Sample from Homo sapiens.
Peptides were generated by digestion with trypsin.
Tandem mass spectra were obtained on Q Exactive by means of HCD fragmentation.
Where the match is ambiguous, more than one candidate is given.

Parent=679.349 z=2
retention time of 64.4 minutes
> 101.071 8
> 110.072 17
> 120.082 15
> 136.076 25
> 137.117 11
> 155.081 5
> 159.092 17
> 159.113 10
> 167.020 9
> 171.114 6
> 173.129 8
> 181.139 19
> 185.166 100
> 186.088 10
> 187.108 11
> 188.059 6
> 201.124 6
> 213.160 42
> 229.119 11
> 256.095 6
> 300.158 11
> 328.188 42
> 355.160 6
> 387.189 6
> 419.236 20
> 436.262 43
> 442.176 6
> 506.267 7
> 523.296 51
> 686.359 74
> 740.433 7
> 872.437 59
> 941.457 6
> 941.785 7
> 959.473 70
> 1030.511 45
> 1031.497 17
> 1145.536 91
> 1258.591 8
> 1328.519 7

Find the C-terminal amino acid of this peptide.
Residue: arginine (R).

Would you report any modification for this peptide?
Yes, a heavy SILAC label on R12.

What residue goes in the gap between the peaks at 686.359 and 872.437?
The gap equals 186.078 and corresponds to tryptophan (W), which has a residue mass of 186.079.

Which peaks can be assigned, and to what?
136.08 imm. Y | 155.08 int. PG | 159.09 imm. W | 181.14 y1 | 185.17 a2 | 201.12 int. LD-CO | 213.16 b2 | 229.12 int. LD | 300.16 int. LDA | 328.19 b3 | 387.19 int. LDAS | 419.24 y4-NH3 | 436.26 y4 | 506.27 y5-NH3 | 523.30 y5 | 686.36 y6 | 872.44 y7 | 941.46 y8-H2O | 959.47 y8 | 1030.51 y9 | 1145.54 y10

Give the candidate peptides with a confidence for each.
- VLDASWYSPGTR[+6.0201] (confident, 99%)

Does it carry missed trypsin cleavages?
No.

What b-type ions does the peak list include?
b2 and b3.